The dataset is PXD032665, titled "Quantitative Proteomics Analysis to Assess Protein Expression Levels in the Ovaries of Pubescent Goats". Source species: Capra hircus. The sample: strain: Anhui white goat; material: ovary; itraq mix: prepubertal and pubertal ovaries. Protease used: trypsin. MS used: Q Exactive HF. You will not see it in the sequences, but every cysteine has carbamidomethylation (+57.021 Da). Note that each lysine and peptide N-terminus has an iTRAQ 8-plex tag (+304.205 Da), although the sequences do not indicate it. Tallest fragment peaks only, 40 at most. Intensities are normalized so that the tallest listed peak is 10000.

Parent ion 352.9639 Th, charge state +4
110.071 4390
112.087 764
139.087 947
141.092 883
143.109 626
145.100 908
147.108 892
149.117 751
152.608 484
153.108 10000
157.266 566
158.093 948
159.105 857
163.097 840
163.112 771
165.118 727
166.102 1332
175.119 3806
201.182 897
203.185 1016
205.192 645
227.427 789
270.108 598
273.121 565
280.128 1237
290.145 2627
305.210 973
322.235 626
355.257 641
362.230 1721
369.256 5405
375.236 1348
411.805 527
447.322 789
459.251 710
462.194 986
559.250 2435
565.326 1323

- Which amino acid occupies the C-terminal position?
  Arginine [R].

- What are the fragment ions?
  175.12 -> y1 +R | 290.15 -> y2 +D | 462.19 -> y4 +GD | 559.25 -> y5 +P | 280.13 -> y5²⁺ | 369.26 -> b1²⁺ +K | 158.09 -> y1-NH3 | 273.12 -> y2-NH3 | 270.11 -> int(PGD) | 112.09 -> immonium R-NH3

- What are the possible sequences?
  1. KLPGDDR [99%]

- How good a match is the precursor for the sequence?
  The error is -2.2 ppm relative to the theoretical m/z of 352.9647.

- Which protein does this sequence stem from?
  Afadin (AFDN, A0A452FMJ7), residues 1149 to 1155 (not unique: other genes encoding it, 9).

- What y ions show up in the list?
  y1, y2, y4 and y5.

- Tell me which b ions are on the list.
  b1.